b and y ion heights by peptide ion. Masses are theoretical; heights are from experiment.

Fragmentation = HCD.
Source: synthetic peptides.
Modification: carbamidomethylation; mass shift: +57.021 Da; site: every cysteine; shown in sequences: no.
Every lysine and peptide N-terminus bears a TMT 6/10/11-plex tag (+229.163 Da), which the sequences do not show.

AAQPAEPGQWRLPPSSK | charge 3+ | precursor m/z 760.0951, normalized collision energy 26
301.207 45 b1
372.244 55 b2
372.726 27 y5 2+
376.276 18 y1
463.308 9 y2
500.303 100 b3
550.340 9 y3
647.393 27 y4
668.393 18 b5
711.378 27 b11 2+
741.425 100 y11 2+
744.445 100 y5
797.435 82 b6
857.529 18 y6
889.991 64 y14 2+
989.539 18 y16 2+
1481.843 9 y11

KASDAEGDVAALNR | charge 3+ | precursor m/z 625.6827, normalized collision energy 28
175.119 10 y1
289.162 2 y2
294.218 4 b1 2+
329.736 4 b2 2+
373.252 6 b3 2+
402.246 2 y3
430.766 100 b4 2+
466.284 7 b5 2+
473.283 3 y4
530.806 23 b6 2+
544.320 7 y5
559.316 5 b7 2+
616.830 36 b8 2+
643.389 12 y6
666.364 9 b9 2+
701.883 9 b10 2+
737.401 10 b11 2+
758.416 1 y7
815.437 4 y8
850.965 4 b13 2+
1015.517 8 y10

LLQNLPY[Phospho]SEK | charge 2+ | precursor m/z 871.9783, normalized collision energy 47
343.254 100 b1
376.276 36 y1
456.338 46 b2
466.720 3 y5 2+
505.318 8 y2
584.397 40 b3
592.350 17 y3
698.440 40 b4
811.524 7 b5
835.380 3 y4
932.433 12 y5
1045.517 2 y6

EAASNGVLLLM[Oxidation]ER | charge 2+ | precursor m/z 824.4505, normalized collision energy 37
175.119 75 y1
304.162 24 y2
359.213 91 b1
430.250 63 b2
451.197 1 y3
501.287 50 b3
564.281 2 y4
588.319 23 b4
677.365 1 y5
702.362 23 b5
759.383 91 b6
790.449 2 y6
858.452 100 b7
946.539 2 y8
971.536 75 b8
1060.582 2 y9
1084.620 54 b9
1147.614 1 y10
1197.704 11 b10
1289.688 3 y12
1473.782 2 b12